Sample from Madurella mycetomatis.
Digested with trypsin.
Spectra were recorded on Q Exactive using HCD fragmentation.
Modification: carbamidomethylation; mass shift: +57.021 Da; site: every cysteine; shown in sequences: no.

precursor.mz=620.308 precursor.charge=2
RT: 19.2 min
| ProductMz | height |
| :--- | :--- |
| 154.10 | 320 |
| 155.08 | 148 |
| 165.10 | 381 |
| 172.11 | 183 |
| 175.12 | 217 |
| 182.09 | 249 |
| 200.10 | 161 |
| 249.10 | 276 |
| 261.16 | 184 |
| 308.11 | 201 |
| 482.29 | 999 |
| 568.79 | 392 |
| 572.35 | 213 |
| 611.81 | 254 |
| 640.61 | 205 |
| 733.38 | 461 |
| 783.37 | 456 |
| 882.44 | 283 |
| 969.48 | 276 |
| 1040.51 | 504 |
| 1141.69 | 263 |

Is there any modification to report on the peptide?
None to report.

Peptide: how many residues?
Its length is 12 residues.

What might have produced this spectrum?
QAASVEGDHGLR - 99%

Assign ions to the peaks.
172.11 a2, 175.12 y1, 182.09 b2-H2O, 200.10 b2, 482.29 y4, 783.37 y7, 882.44 y8, 969.48 y9, 1040.51 y10

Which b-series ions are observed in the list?
b2.

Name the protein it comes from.
SWI/SNF and RSC complexes subunit ssr2 (MMYC01_200104, A0A150ASX8), residues 643 to 654.

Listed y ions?
y1, y4, y7, y8, y9 and y10.